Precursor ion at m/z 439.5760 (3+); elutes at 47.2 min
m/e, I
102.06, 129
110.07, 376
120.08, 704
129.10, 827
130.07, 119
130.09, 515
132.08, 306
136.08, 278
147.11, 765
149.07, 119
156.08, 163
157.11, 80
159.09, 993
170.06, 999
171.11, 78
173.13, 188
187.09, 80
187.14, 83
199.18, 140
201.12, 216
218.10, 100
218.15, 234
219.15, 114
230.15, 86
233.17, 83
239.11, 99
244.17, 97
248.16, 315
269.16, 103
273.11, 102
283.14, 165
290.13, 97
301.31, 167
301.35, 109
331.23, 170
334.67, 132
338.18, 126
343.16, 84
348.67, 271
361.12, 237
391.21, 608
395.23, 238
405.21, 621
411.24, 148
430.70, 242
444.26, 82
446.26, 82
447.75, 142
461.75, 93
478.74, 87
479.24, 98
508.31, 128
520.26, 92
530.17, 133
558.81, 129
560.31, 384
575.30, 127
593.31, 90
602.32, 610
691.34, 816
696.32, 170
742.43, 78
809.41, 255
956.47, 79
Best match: LSSRMPHLFTK
Probability: 0.99
Modifications: none
Precursor error: -0.7 ppm
Matched intensity: 42%
Protein: Proteasome adapter and scaffold protein ECM29 (Ecpas, Q6PDI5)
Residues: 421-431
Observed mass: 1315.706 Da
Interpreted peaks: 129.10 [y1-H2O+], 147.11 [y1+], 120.08 [F immonium], 405.21 [b7++], 602.32 [y10++], 130.09 [y1-NH3+], 110.07 [H immonium], 248.16 [y2+], 809.41 [b7+], 395.23 [y3+], 201.12 [b2+], 173.13 [a2+], 558.81 [y9++], 508.31 [y4+], 575.30 [b5+], 479.24 [MPHL internal], 461.75 [b8++], 593.31 [y10-H2O++], 230.15 [y2-H2O+], 444.26 [b4+], 742.43 [y6+]

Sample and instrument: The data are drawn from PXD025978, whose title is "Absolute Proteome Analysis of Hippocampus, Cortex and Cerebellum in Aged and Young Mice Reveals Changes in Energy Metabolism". The sample was prepared from Mus musculus. Cleaved with trypsin. The measurements used Q Exactive HF as the mass spectrometer and HCD for fragmentation.